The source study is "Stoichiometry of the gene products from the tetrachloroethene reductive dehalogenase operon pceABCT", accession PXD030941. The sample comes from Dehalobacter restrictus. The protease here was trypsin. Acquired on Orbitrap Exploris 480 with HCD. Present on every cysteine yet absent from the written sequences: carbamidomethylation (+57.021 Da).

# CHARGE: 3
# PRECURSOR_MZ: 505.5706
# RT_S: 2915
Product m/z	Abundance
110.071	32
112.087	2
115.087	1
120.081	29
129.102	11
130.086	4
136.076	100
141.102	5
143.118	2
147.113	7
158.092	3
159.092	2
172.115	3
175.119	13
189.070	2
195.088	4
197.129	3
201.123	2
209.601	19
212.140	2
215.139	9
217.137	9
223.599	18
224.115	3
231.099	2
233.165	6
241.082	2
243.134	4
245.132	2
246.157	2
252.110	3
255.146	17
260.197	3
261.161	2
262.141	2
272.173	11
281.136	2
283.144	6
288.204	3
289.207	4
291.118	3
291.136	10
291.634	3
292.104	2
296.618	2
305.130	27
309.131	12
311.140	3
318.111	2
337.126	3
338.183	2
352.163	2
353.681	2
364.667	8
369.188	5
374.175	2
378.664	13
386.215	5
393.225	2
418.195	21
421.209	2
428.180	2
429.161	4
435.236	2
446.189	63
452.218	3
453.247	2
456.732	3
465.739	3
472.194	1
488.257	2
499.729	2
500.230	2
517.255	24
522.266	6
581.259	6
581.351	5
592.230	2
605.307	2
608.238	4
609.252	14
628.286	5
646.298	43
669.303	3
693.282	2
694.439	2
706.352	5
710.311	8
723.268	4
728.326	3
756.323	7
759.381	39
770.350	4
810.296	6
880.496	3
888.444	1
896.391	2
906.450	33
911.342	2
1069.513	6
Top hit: HGNHYFIEMNPR (confidence 0.99)
Mods: none
Chemical formula: C67H95N21O18S
Theoretical neutral mass: 1513.6885 Da
Error: +1.0 ppm
Explained intensity: 75%
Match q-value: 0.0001
Neutral mass: 1513.690 Da
Annotated peaks: 110.071 imm H; 112.087 imm R-NH3; 120.081 imm F; 136.076 imm Y; 158.092 y_1-NH3+; 175.119 y_1+; 195.088 b_2+; 215.139 int. IE-CO; 223.599 b_4++; 224.115 int. NH-CO; 233.165 int. FI-CO; 243.134 int. IE; 252.110 int. NH; 255.146 y_2-NH3+; 261.161 int. FI; 272.173 y_2+; 281.136 a_3+; 283.144 int. YF-CO; 291.118 b_3-H2O+; 292.104 b_3-NH3+; 296.618 b_5-NH3++; 305.130 b_5++; 309.131 b_3+; 311.140 int. YF; 369.188 y_3-NH3+; 374.175 int. IEM; 378.664 b_6++; 386.215 y_3+; 418.195 a_4+; 428.180 b_4-H2O+; 429.161 b_4-NH3+; 446.189 b_4+; 472.194 int. GNHY; 499.729 b_8++; 500.230 y_4-NH3+; 517.255 y_4+; 581.259 a_5+; 592.230 b_5-NH3+; 609.252 b_5+; 628.286 y_5-H2O+; 646.298 y_5+; 728.326 a_6+; 756.323 b_6+; 759.381 y_6+; 888.444 y_7-H2O+; 906.450 y_7+; 1069.513 y_8+